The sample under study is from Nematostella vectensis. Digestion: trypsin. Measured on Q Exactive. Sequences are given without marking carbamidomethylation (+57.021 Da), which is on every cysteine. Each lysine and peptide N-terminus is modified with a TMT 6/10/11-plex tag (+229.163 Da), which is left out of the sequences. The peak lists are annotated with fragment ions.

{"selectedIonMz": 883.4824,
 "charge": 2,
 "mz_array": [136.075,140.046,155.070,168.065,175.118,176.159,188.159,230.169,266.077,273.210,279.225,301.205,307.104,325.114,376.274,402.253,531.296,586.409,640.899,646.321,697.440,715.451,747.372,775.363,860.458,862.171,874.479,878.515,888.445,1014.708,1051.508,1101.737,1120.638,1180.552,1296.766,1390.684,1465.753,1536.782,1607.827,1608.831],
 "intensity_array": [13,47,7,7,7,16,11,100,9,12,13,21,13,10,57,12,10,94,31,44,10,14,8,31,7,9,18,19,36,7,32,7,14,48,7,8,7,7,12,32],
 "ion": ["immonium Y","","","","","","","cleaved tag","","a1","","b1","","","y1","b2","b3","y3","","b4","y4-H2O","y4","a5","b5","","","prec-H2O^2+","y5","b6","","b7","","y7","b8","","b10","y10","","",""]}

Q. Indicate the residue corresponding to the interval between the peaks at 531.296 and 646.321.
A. Taking the difference yields 115.025, in agreement with aspartate (D), residue mass 115.027.

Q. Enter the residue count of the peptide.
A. Length: 11 residues.

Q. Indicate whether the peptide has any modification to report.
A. None.

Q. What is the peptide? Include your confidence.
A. ATEDELYEPLK (99%)